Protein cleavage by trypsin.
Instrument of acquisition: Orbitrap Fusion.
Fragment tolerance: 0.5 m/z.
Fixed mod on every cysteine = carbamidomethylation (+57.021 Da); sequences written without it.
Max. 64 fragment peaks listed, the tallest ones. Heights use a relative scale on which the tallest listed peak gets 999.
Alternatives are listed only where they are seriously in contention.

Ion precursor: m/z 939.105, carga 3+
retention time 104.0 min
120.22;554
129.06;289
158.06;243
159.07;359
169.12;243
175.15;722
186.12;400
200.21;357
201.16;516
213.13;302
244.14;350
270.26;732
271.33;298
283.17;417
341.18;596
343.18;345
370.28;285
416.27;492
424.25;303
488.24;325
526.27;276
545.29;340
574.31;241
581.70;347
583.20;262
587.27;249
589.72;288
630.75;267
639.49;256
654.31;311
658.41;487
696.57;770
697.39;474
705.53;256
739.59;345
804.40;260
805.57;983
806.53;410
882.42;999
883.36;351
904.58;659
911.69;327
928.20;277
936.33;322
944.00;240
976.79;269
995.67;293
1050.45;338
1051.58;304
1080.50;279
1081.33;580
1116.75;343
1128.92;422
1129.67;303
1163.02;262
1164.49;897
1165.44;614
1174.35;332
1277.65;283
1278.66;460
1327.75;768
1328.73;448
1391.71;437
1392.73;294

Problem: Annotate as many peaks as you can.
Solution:
175.15	y1
416.27	y3
545.29	y4
658.41	y5
805.57	y6
904.58	y7
1051.58	y8
1391.71	y11
696.57	y11^2
343.18	b3
882.42	b8
1050.45	b10
1164.49	b11
583.20	b11^2
639.49	b12^2
158.06	y1-NH3
270.26	y2-H2O
201.16	a2
630.75	b12-NH3^2 or b12-H2O^2
1277.65	b12 or y10-NH3
120.22	immonium F
806.53	y6 M+1
883.36	b8 M+1
1165.44	b11 M+1
1392.73	y11 M+1

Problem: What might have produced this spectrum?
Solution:
- DLNDDHGDPANIFPDQM(ox)VFLEQLR (99%)

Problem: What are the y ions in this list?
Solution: y1, y3, y4, y5, y6, y7, y8 and y11.